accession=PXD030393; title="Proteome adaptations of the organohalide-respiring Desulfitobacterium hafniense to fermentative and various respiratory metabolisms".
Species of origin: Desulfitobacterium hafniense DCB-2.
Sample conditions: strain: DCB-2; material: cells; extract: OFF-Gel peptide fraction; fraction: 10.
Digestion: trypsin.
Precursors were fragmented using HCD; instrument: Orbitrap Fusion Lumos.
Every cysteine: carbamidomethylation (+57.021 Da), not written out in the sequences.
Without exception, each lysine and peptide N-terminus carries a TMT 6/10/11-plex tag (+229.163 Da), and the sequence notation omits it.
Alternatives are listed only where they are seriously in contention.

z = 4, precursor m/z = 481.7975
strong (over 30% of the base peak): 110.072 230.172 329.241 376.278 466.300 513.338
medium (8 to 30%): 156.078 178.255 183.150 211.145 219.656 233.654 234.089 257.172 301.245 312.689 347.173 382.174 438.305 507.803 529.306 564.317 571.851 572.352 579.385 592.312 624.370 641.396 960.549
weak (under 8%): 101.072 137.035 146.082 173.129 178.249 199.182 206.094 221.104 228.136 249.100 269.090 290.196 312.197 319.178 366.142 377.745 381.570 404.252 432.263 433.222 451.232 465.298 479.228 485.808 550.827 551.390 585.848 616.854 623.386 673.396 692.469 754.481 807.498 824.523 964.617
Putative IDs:
1. VHILDH[Oxidation]PLIQHK: 90%
Formula: C83[13C]8H148N22[15N]2O21
Explained intensity: 77%
Precursor neutral mass: 1923.161 Da
Residues the ladder does not order: none
Fragment assignments:
m/z 101.072: imm Q
m/z 110.072: imm H
m/z 183.150: int(PL-CO)
m/z 211.145: int(PL)
m/z 230.172: intact tag
m/z 233.654: b2++
m/z 257.172: y2++
m/z 269.090: int(DH[Oxidation])
m/z 290.196: b3++
m/z 301.245: a1
m/z 312.689: y3-NH3++
m/z 329.241: b1
m/z 366.142: int(DH[Oxidation]P)
m/z 376.278: y1
m/z 377.745: y4++
m/z 382.174: int(LDH[Oxidation])
m/z 404.252: b5++
m/z 438.305: a2
m/z 466.300: b2
m/z 479.228: int(LDH[Oxidation]P)
m/z 513.338: y2
m/z 529.306: b7++
m/z 550.827: y7-NH3++
m/z 551.390: a3
m/z 579.385: b3
m/z 585.848: b8++
m/z 616.854: y8++
m/z 623.386: y3-H2O
m/z 624.370: y3-NH3
m/z 641.396: y3
m/z 673.396: y9++
m/z 692.469: b4
m/z 754.481: y4
m/z 807.498: b5
m/z 960.549: b6
m/z 964.617: y6